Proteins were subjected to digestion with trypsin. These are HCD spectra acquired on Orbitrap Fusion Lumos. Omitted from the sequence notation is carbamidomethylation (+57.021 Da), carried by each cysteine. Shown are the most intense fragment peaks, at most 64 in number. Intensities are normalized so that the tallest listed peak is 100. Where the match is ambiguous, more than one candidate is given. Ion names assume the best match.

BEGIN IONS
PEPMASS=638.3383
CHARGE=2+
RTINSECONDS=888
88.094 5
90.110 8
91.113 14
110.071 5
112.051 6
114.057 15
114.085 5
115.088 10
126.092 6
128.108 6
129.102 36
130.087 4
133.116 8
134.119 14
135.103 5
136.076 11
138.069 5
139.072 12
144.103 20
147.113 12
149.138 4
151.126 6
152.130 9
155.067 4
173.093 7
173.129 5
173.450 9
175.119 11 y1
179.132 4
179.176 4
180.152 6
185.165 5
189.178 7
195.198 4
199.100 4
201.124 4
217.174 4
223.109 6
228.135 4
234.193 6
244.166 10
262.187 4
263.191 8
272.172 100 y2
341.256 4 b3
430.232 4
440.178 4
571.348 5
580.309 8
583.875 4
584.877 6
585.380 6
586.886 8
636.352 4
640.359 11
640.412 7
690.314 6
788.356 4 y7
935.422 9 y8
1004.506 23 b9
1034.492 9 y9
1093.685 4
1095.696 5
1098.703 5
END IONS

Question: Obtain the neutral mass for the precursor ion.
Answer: By the relation M = (m/z − 1.00728) × 2, M is 1274.662 Da.

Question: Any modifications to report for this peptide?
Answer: Nope.

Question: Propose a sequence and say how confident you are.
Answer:
1. KIVFTEGNDPR (confidence 0.99)